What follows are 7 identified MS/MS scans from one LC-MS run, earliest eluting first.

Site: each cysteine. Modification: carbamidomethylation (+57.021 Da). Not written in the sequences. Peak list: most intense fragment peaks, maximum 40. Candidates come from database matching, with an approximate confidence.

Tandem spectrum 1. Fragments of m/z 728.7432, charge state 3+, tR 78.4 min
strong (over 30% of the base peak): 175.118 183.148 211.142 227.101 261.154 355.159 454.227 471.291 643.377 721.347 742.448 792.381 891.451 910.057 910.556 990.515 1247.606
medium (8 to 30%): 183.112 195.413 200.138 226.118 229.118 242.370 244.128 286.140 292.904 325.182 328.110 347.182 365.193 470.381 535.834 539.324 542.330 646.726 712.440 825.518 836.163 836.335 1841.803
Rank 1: KAVTLAQLGCIDGIVTAPINK via the M+2 peak [highly likely]
Matched intensity: 26%
Bonds covered: 8 of 20
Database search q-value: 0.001
Order taken from the database: K1-A2, V3-Q7, G9-I14, P18-I19, N20-K21
Fragment assignments:
183.112 b2-NH3
200.138 b2
244.128 y2-NH3
261.154 y2
286.140 internal IDG
471.291 y4
542.330 y5
643.377 y6
712.440 b7
742.448 y7
825.518 b8

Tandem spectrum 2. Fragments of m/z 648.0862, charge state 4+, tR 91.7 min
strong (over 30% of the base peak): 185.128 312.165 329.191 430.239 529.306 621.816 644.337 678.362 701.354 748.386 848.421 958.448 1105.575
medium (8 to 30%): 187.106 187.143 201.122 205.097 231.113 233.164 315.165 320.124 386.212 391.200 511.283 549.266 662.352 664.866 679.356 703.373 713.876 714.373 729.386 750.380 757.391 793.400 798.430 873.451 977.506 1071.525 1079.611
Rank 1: KADYALMALQHIASVQFGDVTPGR via the M+1 peak [almost certain]
Matched intensity: 77%
Bonds covered: 15 of 23
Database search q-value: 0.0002
Order taken from the database: K1-D3, Y4-A5, M7-L9, V15-Q16, P22-R24
Fragment assignments:
185.128 internal AL
187.106 internal SV
201.122 internal VT
205.097 internal FG
312.165 y3-NH3
315.165 b3
320.124 internal FGD
329.191 y3
430.239 y4
529.306 y5
549.266 b5
621.816 b11++
644.337 y6
662.352 b6
678.362 b12++
701.354 y7
713.876 b13++
714.373 b13++ M+1
748.386 b14-H2O++
757.391 b14++
848.421 y8
977.506 b9
1071.525 b20-NH3++
1105.575 b10

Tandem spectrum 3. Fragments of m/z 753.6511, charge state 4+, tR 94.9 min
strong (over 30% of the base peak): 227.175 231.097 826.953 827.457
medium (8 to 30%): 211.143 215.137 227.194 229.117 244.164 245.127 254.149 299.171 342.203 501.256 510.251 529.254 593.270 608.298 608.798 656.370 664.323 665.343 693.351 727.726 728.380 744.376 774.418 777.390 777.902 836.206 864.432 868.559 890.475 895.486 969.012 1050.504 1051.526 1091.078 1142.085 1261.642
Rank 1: GQVELTTTPFFHPIMPLVIDTDINRR via the M+1 peak [highly likely]
Matched intensity: 38%
Bonds covered: 6 of 25
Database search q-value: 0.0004
Order taken from the database: G1-T8, P9-F10, P13-M15, P16-D20, T21-R26
Fragment assignments:
342.203 internal VEL
510.251 b5-NH3
529.254 internal PFFH
656.370 y11++
727.726 y18+++
774.418 y6
826.953 y14++
827.457 y14++ M+1
895.486 y15++
969.012 y16++
1091.078 y18++

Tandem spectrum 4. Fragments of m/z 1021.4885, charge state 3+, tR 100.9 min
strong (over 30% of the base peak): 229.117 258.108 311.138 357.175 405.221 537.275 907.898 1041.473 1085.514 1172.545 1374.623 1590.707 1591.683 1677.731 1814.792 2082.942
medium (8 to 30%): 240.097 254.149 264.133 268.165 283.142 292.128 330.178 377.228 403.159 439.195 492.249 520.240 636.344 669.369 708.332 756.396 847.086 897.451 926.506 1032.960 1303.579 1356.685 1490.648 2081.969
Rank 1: VEQYFLSIPAVHSTDAMSGMNFVFNTR via the M+1 peak [almost certain]
Matched intensity: 72%
Bonds covered: 14 of 26
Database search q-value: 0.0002
Order taken from the database: V1-E2, F5-I8, P9-V11, T14-D15, G19-M20, N21-F22, F24-R27
Fragment assignments:
229.117 b2
240.097 internal EQ-H2O
258.108 internal EQ
264.133 internal QY-CO
268.165 internal PAV
283.142 internal YF-CO
292.128 internal QY
311.138 internal YF
357.175 b3
405.221 internal PAVH
439.195 internal QYF
520.240 b4
537.275 y4
636.344 y5
897.451 y7
907.898 y16++
1032.960 y19-NH3++
1041.473 y19++
1085.514 y9
1172.545 y10
1303.579 y11
1374.623 y12
1590.707 y14
1677.731 y15
1814.792 y16

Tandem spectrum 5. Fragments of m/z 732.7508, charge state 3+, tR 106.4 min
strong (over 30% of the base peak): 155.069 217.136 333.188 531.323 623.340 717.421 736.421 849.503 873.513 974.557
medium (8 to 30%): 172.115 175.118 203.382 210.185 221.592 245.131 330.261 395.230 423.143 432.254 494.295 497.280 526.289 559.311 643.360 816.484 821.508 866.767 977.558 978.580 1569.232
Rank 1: MIPPSIVELLQTGVSVVVGTR via the M+1 peak [highly likely]
Matched intensity: 55%
Bonds covered: 9 of 20
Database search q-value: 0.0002
Order taken from the database: M1-I2, P3-Q11, S15-V16, G19-T20
Fragment assignments:
175.118 y1
217.136 a2
245.131 b2
333.188 y3
432.254 y4
494.295 internal PPSIV
531.323 y5
623.340 internal PPSIVE
717.421 y7
816.484 y8
873.513 y9
974.557 y10

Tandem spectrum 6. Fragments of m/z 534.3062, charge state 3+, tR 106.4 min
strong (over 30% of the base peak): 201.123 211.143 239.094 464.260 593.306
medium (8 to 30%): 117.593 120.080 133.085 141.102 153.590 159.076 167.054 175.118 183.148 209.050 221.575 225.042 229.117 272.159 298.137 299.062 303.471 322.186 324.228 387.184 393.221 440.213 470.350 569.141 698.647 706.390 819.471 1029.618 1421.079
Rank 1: DLSALAPLLIEAAFR via the M+1 peak [almost certain]
Matched intensity: 64%
Bonds covered: 10 of 14
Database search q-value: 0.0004
Order taken from the database: D1-L2, S3-A4, L5-A6, P7-L8
Fragment assignments:
120.080 F immonium
159.076 internal SA
175.118 y1
183.148 internal PL-CO
201.123 a2
211.143 internal PL
229.117 b2
272.159 internal LSA
298.137 b3-H2O
322.186 y2
324.228 internal PLL
387.184 b4
393.221 y3
464.260 y4
593.306 y5
706.390 y6
819.471 y7
1029.618 y9

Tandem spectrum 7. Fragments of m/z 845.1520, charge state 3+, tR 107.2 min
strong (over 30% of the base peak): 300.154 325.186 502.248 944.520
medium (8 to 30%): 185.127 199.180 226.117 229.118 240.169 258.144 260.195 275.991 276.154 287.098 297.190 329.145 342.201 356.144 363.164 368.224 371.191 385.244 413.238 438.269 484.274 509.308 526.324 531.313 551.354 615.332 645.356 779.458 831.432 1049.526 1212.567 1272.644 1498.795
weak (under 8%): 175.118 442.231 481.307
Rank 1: ALDLLAPAGVILIDNVLWNGDVLK via the M+1 peak [highly likely]
Matched intensity: 52%
Bonds covered: 10 of 23
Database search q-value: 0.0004
Order taken from the database: A1-L2, A6-I13, D14-V16, G20-V22, L23-K24
Fragment assignments:
185.127 b2
226.117 internal PAG
260.195 y2
287.098 internal NGD
300.154 b3
325.186 internal PAGV
329.145 internal DNV
342.201 internal LDL
385.244 a4
413.238 b4
438.269 internal PAGVI
442.231 internal IDNV
526.324 b5
531.313 y5
551.354 internal PAGVIL
645.356 y6
831.432 y7
944.520 y8
1272.644 y11

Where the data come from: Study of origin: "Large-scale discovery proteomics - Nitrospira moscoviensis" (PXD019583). The material is from Nitrospira moscoviensis. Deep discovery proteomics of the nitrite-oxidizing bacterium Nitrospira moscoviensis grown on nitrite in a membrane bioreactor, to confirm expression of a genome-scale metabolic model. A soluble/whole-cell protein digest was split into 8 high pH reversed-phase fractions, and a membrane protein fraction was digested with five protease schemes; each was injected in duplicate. Sample details: run type: fraction series; strain: M-1; genome: NZ_CP011801.1; material: cells; medium: NOB mineral salts medium with nitrite; setting: membrane bioreactor, steady state; extract: soluble protein fraction, high pH reversed-phase fractionated; fraction: high pH fraction 8. Proteolysis was carried out with trypsin. Instrument | Q Exactive.